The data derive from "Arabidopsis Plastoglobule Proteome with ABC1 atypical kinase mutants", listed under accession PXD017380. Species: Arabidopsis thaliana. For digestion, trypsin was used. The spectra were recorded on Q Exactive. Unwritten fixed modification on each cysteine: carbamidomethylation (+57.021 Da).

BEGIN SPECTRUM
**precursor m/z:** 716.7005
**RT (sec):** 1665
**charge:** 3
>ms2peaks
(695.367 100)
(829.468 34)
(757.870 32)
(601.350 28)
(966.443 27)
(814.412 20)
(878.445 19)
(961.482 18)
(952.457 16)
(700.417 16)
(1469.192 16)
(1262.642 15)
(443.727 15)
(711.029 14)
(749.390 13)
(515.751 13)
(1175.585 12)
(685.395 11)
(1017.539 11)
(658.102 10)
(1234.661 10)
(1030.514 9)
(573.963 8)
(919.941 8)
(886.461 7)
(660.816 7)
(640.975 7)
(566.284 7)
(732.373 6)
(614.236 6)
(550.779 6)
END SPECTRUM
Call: ARPYLVESTTGSHDLQM(ox)VK
ID confidence: near certain
Error: +5.4 ppm | Intensity explained: 76% | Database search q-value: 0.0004 | Measured neutral mass: 2147.080 Da | Order not shown by the fragments: A1-L5, S8-T9, M17-K19
Interpreted peaks: y7 2+ = 443.727, y9 2+ = 515.751, y10 2+ = 566.284, b5 = 601.350, y6-CH4SO = 685.395, prec-CH4SO 3+ = 695.367, b6 = 700.417, prec-NH3 3+ = 711.029, y6-NH3 = 732.373, y6 = 749.390, b14 2+ = 757.870, b15 2+ = 814.412, b7 = 829.468, b16 2+ = 878.445, y7 = 886.461, y17-NH3 2+ = 952.457, b9 = 1017.539, y9 = 1030.514, b11 = 1175.585, b12 = 1262.642